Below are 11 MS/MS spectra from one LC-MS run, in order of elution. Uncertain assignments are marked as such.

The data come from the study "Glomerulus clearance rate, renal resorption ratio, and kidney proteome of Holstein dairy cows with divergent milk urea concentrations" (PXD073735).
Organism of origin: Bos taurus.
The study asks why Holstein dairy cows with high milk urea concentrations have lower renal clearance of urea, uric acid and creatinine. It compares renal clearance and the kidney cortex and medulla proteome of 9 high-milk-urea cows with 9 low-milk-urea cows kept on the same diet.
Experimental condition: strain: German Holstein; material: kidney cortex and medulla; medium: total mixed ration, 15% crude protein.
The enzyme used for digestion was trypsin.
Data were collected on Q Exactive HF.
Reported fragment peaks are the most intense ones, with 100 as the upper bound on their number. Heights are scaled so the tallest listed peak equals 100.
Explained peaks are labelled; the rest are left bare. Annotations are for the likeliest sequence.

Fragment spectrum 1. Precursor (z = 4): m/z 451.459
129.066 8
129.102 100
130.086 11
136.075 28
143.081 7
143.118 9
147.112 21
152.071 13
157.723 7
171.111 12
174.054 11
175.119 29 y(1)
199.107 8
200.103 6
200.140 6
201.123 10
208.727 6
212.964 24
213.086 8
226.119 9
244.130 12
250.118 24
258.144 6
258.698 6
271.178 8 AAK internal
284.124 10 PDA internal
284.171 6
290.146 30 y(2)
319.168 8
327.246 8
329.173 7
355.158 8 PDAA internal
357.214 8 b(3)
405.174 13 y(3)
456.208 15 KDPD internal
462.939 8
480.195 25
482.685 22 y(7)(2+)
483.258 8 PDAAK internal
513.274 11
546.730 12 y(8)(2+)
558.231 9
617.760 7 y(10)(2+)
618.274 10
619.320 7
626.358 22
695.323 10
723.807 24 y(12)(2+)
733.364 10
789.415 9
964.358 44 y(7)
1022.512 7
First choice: IKDPDAAKPEDW(+31.99)DDR
Conf.: 85%

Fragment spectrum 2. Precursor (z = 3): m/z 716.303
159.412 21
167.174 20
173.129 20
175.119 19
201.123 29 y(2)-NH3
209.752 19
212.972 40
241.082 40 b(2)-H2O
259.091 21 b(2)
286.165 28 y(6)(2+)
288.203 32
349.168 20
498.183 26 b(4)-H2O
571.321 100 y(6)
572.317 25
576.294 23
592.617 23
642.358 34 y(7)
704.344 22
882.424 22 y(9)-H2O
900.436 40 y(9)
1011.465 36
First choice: EEQEEDEEEVEEAPGQAAK selected as M+1
Conf.: 60%

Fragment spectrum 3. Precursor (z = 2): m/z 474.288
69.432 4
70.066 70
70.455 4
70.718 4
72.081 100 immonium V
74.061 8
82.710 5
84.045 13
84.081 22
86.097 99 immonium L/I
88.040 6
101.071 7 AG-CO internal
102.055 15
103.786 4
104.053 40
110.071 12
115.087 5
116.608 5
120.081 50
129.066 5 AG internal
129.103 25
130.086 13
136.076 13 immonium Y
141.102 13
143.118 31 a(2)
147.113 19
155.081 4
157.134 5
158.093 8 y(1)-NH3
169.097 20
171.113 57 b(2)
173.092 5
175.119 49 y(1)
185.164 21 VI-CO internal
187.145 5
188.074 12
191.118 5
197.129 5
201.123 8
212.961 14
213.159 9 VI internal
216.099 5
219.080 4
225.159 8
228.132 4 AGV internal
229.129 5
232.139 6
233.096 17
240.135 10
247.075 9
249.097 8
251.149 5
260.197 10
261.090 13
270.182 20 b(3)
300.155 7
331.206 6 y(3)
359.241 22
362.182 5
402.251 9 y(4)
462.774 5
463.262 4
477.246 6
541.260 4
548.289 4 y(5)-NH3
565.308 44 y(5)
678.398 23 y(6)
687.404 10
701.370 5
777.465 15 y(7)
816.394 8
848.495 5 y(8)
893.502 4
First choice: VAVIYAGVR
Conf.: 99%

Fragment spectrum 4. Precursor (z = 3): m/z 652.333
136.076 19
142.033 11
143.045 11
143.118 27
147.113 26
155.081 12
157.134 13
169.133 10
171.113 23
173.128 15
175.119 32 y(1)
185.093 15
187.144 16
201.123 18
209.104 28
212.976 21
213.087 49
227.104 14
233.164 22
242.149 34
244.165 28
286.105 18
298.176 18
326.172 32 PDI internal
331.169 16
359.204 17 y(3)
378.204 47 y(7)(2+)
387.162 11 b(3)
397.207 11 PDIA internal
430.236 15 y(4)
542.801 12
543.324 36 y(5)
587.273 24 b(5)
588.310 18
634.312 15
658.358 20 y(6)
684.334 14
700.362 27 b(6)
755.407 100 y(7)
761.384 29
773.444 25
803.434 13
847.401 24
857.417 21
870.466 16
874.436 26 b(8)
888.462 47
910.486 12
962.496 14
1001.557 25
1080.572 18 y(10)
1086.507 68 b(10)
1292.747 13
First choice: RDDSIISSPDIPDIAPSR selected as M+1
Conf.: 99%

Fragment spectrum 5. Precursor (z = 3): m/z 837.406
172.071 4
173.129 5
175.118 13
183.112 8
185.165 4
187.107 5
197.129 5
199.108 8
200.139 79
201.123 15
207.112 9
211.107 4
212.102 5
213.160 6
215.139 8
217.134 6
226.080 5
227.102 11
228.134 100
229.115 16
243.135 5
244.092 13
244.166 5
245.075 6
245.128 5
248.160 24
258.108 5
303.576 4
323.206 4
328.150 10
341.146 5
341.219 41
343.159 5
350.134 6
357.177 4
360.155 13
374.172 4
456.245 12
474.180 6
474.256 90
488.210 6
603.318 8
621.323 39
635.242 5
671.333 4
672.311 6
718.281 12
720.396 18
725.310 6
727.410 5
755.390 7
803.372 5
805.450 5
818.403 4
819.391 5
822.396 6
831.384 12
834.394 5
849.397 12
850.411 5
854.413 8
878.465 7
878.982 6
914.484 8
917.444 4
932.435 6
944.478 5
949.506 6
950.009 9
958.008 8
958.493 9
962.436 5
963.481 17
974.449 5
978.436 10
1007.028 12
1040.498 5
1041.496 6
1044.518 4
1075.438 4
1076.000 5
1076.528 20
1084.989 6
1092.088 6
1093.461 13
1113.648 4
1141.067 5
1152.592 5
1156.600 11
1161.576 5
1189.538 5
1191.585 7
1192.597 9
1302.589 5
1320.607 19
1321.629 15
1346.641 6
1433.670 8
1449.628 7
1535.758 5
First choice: not identified

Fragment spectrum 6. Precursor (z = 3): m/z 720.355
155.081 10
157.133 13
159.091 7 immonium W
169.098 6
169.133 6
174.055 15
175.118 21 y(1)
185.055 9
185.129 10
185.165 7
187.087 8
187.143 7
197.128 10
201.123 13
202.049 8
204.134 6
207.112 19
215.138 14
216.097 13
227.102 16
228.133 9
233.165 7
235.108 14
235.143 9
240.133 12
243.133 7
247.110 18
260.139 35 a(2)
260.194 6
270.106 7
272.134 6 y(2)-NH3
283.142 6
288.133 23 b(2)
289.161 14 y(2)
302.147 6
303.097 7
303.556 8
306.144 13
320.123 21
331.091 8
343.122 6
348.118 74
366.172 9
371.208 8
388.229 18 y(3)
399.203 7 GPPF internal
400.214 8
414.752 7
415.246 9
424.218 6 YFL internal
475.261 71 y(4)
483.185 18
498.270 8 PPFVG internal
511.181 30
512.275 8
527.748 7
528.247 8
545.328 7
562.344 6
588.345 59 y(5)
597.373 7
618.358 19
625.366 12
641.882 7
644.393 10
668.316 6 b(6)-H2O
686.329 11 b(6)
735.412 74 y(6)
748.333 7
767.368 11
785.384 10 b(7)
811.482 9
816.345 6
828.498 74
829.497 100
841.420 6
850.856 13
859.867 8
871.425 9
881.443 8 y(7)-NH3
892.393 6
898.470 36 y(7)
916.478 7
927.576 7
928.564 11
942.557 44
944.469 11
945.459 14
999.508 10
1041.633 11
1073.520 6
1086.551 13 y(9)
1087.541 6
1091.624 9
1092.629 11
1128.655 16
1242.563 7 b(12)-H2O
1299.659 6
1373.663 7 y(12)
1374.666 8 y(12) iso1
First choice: TWGPPFVGTESTYFLSVNR selected as M+1
Conf.: 99%

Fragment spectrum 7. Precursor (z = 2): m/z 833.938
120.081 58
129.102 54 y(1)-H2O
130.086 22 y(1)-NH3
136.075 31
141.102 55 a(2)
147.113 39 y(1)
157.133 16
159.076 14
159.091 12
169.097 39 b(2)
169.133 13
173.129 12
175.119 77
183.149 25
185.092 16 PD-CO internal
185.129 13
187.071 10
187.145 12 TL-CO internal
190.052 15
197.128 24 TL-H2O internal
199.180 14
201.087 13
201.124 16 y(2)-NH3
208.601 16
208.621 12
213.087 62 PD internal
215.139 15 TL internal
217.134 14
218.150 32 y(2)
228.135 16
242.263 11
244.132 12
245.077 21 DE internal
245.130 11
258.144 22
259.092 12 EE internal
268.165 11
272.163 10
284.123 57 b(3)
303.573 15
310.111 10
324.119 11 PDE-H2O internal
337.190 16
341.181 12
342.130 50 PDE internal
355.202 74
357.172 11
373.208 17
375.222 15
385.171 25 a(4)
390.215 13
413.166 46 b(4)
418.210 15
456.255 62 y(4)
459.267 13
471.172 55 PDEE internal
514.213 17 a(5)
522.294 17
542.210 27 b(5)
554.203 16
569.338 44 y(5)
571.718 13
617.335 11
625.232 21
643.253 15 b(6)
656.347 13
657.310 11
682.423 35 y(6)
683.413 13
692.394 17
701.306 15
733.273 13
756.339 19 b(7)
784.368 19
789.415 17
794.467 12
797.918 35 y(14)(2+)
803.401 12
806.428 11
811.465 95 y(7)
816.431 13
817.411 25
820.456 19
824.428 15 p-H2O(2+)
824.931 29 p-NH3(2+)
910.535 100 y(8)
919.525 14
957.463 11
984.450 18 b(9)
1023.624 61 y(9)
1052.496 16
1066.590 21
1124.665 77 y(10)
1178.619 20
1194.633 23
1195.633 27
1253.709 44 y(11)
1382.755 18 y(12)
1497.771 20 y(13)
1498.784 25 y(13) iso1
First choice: APDEETLVELLTHAK selected as M+1
Conf.: 99%

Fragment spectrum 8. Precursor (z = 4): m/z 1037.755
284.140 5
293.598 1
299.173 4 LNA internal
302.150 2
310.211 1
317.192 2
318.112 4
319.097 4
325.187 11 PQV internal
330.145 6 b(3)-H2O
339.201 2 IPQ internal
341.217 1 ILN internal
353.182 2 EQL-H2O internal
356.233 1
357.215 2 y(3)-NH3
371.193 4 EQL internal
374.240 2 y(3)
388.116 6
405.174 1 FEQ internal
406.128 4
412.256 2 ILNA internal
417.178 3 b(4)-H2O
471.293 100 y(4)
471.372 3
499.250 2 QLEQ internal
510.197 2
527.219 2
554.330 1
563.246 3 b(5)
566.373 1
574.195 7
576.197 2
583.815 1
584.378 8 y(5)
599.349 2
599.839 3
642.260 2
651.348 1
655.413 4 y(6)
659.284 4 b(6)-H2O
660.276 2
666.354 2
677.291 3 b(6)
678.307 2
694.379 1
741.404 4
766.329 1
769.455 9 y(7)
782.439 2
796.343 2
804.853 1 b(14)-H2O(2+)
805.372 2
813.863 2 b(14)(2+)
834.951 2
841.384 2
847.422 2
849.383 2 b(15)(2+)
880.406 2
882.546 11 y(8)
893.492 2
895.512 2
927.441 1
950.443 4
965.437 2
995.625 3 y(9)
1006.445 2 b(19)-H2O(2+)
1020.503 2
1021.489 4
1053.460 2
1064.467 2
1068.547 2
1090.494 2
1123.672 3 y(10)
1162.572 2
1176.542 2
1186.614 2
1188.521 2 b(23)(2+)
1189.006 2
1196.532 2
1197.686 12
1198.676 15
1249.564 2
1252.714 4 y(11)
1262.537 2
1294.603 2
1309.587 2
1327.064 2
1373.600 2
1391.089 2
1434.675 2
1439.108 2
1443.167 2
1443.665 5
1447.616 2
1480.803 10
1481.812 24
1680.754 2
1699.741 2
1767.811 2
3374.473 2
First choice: EFASQNPDC(+71.04)LEHLAASSGTGSSDFEQLEQILNAIPQVK selected as M+3
Conf.: 85%
Other contenders: EFASQNPDC(+71.04)LEHLAASSGTGSSDFEQ(+0.98)LEQILNAIPQVK selected as M+2 (5%)

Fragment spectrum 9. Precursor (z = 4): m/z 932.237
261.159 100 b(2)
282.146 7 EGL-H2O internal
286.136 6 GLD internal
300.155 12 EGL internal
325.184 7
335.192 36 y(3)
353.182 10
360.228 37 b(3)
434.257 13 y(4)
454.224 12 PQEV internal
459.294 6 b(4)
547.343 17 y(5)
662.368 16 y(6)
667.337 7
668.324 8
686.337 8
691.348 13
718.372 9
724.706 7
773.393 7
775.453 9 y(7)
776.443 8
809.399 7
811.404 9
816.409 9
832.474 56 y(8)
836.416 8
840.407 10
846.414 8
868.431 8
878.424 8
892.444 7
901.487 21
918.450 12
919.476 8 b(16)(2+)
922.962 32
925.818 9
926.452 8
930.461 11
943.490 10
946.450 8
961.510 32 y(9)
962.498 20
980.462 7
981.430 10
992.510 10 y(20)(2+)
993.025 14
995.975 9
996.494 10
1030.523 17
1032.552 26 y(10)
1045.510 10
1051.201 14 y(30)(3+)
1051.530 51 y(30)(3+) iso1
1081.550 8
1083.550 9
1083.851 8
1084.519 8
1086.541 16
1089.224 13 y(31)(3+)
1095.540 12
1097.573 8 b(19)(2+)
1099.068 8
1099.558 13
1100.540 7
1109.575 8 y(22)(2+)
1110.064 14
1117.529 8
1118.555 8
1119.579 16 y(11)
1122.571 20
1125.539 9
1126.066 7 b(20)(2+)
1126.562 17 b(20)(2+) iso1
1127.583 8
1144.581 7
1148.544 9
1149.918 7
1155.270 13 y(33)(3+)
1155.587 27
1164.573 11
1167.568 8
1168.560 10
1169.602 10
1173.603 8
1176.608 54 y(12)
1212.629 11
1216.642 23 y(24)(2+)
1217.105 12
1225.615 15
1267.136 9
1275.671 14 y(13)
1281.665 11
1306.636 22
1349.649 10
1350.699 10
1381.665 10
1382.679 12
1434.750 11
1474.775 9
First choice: LFVVNPQEVHELTPHPDQLGPTVGSAEGLDLVSTK selected as M+2
Conf.: 65%
Other contenders: LFVVN(+0.98)PQEVHELTPHPDQLGPTVGSAEGLDLVSTK selected as M+1 (20%)

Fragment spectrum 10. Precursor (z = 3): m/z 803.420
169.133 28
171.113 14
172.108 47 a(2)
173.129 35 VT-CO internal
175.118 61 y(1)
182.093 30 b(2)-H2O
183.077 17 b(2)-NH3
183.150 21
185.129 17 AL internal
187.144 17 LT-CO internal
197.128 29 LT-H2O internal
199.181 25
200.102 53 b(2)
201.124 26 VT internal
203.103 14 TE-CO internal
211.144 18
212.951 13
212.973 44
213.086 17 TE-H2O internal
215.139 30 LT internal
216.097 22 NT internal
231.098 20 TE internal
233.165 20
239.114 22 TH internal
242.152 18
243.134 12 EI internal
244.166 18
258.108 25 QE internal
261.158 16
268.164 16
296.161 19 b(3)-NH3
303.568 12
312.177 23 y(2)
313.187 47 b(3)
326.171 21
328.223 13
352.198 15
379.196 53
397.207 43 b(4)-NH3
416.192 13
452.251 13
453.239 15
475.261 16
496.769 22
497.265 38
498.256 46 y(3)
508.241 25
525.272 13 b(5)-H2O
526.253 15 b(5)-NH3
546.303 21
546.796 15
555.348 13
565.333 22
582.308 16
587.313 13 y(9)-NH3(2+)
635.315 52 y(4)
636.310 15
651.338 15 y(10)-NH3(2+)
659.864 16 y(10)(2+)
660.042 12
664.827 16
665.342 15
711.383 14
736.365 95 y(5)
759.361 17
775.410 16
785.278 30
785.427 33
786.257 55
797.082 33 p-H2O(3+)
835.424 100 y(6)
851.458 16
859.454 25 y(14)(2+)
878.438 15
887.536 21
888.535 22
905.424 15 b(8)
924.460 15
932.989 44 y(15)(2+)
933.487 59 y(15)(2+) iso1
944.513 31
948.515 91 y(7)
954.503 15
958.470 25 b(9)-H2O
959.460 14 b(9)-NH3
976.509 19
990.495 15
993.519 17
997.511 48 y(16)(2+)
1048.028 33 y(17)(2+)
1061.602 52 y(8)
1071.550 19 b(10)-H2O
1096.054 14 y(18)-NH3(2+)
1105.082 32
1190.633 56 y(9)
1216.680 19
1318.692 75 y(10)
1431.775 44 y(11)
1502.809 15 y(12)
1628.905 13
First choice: QALTEFNTAIQEIIVTHWHR selected as M+1
Conf.: 99%

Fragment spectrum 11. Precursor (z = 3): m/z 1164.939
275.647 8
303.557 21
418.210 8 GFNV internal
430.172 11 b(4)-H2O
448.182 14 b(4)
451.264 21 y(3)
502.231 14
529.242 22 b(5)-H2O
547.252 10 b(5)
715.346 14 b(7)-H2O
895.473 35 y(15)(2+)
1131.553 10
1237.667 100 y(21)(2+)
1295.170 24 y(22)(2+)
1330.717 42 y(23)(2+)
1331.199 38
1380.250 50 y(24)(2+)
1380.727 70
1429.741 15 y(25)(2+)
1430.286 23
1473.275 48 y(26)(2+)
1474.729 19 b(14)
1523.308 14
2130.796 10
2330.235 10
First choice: EGFNVSVVADPLFVLDNQAQAFRPLTPDIYR selected as M+1
Conf.: 90%